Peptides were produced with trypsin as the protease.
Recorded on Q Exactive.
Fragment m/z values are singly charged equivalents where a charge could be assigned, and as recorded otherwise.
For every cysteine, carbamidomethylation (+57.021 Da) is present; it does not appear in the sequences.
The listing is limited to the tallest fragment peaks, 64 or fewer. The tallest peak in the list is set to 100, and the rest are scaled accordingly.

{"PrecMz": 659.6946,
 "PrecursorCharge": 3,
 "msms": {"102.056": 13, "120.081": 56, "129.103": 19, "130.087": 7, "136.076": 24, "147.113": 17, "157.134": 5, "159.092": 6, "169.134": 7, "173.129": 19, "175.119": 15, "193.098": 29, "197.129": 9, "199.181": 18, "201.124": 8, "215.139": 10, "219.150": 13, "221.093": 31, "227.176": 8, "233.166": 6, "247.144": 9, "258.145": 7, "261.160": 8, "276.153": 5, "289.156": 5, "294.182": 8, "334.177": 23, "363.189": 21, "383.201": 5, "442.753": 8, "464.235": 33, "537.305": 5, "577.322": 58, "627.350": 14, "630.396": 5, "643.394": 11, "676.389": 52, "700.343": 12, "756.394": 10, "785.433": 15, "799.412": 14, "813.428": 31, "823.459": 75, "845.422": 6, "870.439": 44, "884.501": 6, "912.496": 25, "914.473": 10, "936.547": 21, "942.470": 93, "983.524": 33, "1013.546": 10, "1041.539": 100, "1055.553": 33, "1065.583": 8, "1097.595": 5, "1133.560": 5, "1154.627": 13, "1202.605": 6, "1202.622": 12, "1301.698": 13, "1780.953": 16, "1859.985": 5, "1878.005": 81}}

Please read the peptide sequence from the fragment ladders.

At charge 3+, a precursor m/z of 659.6946 gives a neutral mass of 1976.062 Da.

y ions in order from the C-terminus, measured from water plus a proton (19.018):
y1 147.113: +128.095 = K
y2 276.153: +129.040 = E
y3 363.189: +87.036 = S
y4 464.235: +101.046 = T
y5 577.322: +113.087 = L/I
y6 676.389: +99.067 = V
y7 823.459: +147.070 = F
y8 936.547: +113.088 = L/I
y9 1065.583: +129.036 = E
y? 1780.953: +715.370 = a gap, left open
y? 1878.005: +97.052 = P
Between the last y ion and the whole peptide (MH+): 99.06 = V

Take a proton (1.007) as the start and read the b series from the N-terminus:
b2 197.129: +196.122 = a mass that would fit P + V
b? 799.412: +602.283 = a gap, left open
b? 912.496: +113.084 = L/I
b? 1041.539: +129.043 = E
b? 1154.627: +113.088 = L/I
b? 1301.698: +147.071 = F

These singly charged ions give only part of the sequence: VP<gap 602.283>LELFVLTSEK. Any L could be I.

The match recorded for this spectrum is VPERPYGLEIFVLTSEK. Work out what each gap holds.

602.283 Da is ERPYG, whose residues add up to 602.281.
Whole peptide: calculated 1976.062 Da, measured 1976.062.

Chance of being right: 0.99
Identified fragments: immonium E = 102.06, immonium F = 120.08, y(1)-H2O = 129.10, y(1)-NH3 = 130.09, immonium Y = 136.08, y(1) = 147.11, a(2) = 169.13, internal YG-CO = 193.10, b(2) = 197.13, internal LT = 215.14, internal FV-CO = 219.15, internal YG = 221.09, internal IF-CO = 233.17, internal FV = 247.14, y(2)-H2O = 258.15, internal IF = 261.16, y(2) = 276.15, internal YGL = 334.18, y(3) = 363.19, y(4) = 464.24, y(5) = 577.32, y(6) = 676.39, internal PERPYG = 700.34, b(7) = 799.41, y(7) = 823.46, a(8) = 884.50, b(8) = 912.50, y(8) = 936.55, a(9) = 1013.55, b(9) = 1041.54, y(9) = 1065.58, b(10) = 1154.63, b(11) = 1301.70, y(15) = 1780.95, y(16)-H2O = 1859.99, y(16) = 1878.01